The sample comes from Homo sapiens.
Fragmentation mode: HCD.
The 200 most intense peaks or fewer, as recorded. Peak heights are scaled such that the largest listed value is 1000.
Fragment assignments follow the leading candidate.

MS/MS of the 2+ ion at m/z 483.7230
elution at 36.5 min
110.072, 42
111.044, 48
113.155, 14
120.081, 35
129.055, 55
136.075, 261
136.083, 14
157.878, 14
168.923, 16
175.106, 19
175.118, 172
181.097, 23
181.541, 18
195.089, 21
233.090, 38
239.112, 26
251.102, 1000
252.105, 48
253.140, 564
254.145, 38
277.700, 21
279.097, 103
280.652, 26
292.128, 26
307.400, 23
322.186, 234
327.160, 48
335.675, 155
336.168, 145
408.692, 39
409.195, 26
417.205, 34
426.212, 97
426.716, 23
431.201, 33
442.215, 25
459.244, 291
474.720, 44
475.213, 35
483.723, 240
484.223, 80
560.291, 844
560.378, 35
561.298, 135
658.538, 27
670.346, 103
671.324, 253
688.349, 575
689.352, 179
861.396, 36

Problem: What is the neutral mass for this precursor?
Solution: Evaluating 2 × (m/z − 1.00728) gives 965.431 Da.

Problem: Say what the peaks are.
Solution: 175.12 y1+; 322.19 y2+; 459.24 y3+; 560.29 y4+; 280.65 y4++; 688.35 y5+; 426.21 y6++; 279.10 b2+; 442.22 y3-NH3+; 670.35 y5-H2O+; 671.32 y5-NH3+; 335.68 y5-H2O++; 336.17 y5-NH3++; 417.21 y6-H2O++; 251.10 a2+; 474.72 precursor-H2O++; 475.21 precursor-NH3++; 483.72 precursor++; 239.11 TH internal; 292.13 YQ internal; 110.07 Imm-H; 120.08 Imm-F; 136.08 Imm-Y; 252.11 a2+ isotope; 426.72 y6++ isotope; 484.22 precursor++ isotope; 561.30 y4+ isotope; 689.35 y5+ isotope

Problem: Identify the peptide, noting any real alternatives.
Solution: DYQTHFR
Confidence: high, 99%

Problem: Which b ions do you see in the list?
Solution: b2.

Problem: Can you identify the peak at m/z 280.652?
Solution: The ion y4++ accounts for m/z 280.652: the last 4 residues (THFR), charge 2+.

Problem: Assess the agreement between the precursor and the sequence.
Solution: Expected m/z 483.7250; deviation -4.2 ppm.